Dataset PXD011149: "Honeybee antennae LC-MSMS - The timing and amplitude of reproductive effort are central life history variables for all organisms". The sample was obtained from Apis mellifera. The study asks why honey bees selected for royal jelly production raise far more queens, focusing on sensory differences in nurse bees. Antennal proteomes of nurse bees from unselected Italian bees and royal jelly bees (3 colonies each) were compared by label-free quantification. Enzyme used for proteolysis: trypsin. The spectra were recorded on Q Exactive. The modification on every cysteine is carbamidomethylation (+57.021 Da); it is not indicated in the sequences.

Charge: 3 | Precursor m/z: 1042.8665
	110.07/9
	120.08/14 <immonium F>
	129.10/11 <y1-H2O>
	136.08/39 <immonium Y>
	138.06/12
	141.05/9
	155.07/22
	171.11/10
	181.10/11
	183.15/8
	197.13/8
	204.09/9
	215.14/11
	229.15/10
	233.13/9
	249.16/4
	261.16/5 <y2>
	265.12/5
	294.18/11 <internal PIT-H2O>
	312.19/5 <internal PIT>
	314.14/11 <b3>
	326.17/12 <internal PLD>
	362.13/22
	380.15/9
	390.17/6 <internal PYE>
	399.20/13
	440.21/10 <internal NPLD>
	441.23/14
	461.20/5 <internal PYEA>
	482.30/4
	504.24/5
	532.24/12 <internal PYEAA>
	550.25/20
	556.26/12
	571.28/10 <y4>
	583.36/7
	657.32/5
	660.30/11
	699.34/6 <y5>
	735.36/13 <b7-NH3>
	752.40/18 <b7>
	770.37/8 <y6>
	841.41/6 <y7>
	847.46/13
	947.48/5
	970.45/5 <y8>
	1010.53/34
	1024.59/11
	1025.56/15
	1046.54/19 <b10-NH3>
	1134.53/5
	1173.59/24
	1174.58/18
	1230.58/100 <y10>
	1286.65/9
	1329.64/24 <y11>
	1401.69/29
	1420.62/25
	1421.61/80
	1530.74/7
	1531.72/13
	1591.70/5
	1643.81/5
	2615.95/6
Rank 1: AQNPLDIPITGISTYNVVPYEAAQYFNK
Probability correct: 90%
Molecular formula: C144H216N34O44; Monoisotopic mass: 3125.5710 Da; Matched intensity: 38%; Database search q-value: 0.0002; Protein: Cytochrome c oxidase assembly protein COX11, mitochondrial (409420, A0A7M7GVD1); Protein positions: 133-160; Order not fixed by the main ion series: A1-N3, P4-I7, P8-V17, P19-Y20, Y25-F26, N27-K28